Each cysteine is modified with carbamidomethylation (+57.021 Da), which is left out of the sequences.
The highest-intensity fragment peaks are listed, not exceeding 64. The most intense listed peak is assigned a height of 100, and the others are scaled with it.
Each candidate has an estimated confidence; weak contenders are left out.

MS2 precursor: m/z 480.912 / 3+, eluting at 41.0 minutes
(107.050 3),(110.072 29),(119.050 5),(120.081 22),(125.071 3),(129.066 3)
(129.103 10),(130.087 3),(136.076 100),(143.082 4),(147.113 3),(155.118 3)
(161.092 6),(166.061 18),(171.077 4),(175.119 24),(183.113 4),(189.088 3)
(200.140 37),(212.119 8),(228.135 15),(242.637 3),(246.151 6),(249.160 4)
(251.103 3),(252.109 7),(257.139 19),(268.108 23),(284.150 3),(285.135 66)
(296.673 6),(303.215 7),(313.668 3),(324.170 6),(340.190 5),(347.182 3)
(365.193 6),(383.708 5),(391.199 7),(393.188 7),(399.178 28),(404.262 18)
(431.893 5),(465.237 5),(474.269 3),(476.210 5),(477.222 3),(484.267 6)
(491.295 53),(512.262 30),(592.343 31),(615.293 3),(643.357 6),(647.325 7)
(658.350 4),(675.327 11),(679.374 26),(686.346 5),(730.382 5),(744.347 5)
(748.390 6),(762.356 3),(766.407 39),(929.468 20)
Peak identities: 175.119 -> y1 +R | 303.215 -> y2 +K | 404.262 -> y3 +T | 491.295 -> y4 +S | 246.151 -> y4++ | 592.343 -> y5 +T | 296.673 -> y5++ | 679.374 -> y6 +S | 340.190 -> y6++ | 766.407 -> y7 +S | 383.708 -> y7++ | 929.468 -> y8 +Y | 465.237 -> y8++ | 647.325 -> y11++ +HNL | 431.893 -> y11+++ | 285.135 -> b2 +FH | 399.178 -> b3 +N | 512.262 -> b4 +L | 675.327 -> b5 +Y | 762.356 -> b6 +S | 474.269 -> y4-NH3 | 748.390 -> y7-H2O | 744.347 -> b6-H2O | 257.139 -> a2 | 484.267 -> a4 | 161.092 -> internal-ST-CO | 171.077 -> internal-ST-H2O | 189.088 -> internal-ST | 200.140 -> internal-NL-CO | 228.135 -> internal-NL | 251.103 -> internal-YS | 252.109 -> internal-HN | 365.193 -> internal-HNL | 391.199 -> internal-NLY | 110.072 -> immonium H | 120.081 -> immonium F | 136.076 -> immonium Y
Candidate peptides:
1. FHNLYSSTSTKR: 99%
Share of listed intensity explained: 82%; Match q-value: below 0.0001; Precursor neutral mass: 1439.714 Da; Residues whose order the peaks leave open: none

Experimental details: Organisms in this study: Leishmania tarentolae and Trypanosoma cruzi cruzi. Protease: trypsin. Instrument = Q Exactive.